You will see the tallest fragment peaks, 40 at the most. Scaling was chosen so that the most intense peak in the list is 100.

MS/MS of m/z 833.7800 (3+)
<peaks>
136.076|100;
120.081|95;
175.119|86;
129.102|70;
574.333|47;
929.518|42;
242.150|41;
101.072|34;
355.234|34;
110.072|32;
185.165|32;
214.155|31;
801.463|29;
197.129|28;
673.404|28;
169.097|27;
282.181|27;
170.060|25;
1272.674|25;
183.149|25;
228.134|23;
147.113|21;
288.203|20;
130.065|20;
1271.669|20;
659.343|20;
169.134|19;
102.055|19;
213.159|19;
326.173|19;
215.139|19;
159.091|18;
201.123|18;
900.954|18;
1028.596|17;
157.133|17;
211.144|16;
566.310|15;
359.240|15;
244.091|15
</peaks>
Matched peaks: 136.076 [immonium Y], 175.119 [y_1], 574.333 [y_5], 929.518 [y_8], 242.150 [b_2], 101.072 [a_1], 355.234 [b_3], 185.165 [internal LV-CO], 214.155 [a_2], 801.463 [y_7], 673.404 [y_6], 169.097 [internal PA], 282.181 [internal IPA], 1272.674 [y_12 13C], 183.149 [internal IP-CO], 228.134 [internal VQ], 288.203 [y_2], 1271.669 [y_12], 659.343 [internal PALVN[+0.9840]Y], 102.055 [immonium E], 213.159 [internal LV], 1028.596 [y_9], 211.144 [internal IP], 359.240 [y_3], 244.091 [internal GGE]
Candidates:
1. QLIPALVN[+0.9840]YSQGGEVQQVSQAIR [0.60]
2. QLIPALVNYSQ[+0.9840]GGEVQQVSQAIR [0.35]
3. QLIPALVNYSQGGEVQQVSQAIR as its M+1 isotope [0.05]
From protein: Vacuolar protein sorting-associated protein 18 homolog (VPS18, Q9P253); Location: 625-647; Taxon: Homo sapiens; Measured neutral mass: 2498.318 Da

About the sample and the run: Sample origin: Homo sapiens. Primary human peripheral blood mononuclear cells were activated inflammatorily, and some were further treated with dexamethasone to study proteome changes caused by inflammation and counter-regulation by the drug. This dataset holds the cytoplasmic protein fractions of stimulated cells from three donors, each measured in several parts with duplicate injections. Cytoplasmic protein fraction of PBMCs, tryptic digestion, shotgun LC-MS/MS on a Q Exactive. Sample conditions: material: peripheral blood mononuclear cells; treatment: inflammatory stimulation; extract: cytoplasmic protein fraction; method: Q Exactive, shotgun LC-MS/MS. The proteins were cleaved with trypsin. MS2 fragmentation method: HCD.